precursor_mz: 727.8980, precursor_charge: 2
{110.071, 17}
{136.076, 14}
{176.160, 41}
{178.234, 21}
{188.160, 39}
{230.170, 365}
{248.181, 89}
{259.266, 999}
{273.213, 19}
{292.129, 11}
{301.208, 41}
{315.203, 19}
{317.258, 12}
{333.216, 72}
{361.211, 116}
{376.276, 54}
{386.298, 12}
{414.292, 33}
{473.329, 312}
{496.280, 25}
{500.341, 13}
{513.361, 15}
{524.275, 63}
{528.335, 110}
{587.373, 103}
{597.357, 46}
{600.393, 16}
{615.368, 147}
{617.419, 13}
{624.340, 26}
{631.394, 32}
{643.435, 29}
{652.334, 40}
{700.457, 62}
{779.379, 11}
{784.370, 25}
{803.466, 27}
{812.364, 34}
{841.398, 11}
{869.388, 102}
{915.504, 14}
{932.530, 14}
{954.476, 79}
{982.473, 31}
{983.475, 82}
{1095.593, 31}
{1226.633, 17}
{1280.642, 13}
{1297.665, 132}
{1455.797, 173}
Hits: {"[+229.1629]-MYQC[+57.0215]GLPK[+229.1629]": "firm, 99%"}
Monoisotopic mass: 1453.7827 Da; Precursor error: -0.9 ppm; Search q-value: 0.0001; Protein match: DNA-directed RNA polymerase subunit beta' (rpoC, P37871); Residues: 352-359; Organism: Bacillus subtilis; Observed mass: 1453.781 Da; Order not shown by the fragments: none
Identified fragments: 136.076: imm(Y), 230.170: tag ion, 333.216: a1, 361.211: b1, 376.276: y1, 473.329: y2, 496.280: a2, 524.275: b2, 624.340: a3, 643.435: y4, 652.334: b3, 784.370: a4, 803.466: y5, 812.364: b4, 869.388: b5, 954.476: a6, 982.473: b6

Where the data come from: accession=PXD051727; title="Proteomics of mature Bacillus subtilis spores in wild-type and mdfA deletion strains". Sample species: Bacillus subtilis PY79. Experimental condition: strain: PY79; material: mature spores; extract: high pH reversed-phase peptide fraction; fraction: 6. The proteins were cleaved with trypsin. The mass spectrometer was Orbitrap Fusion.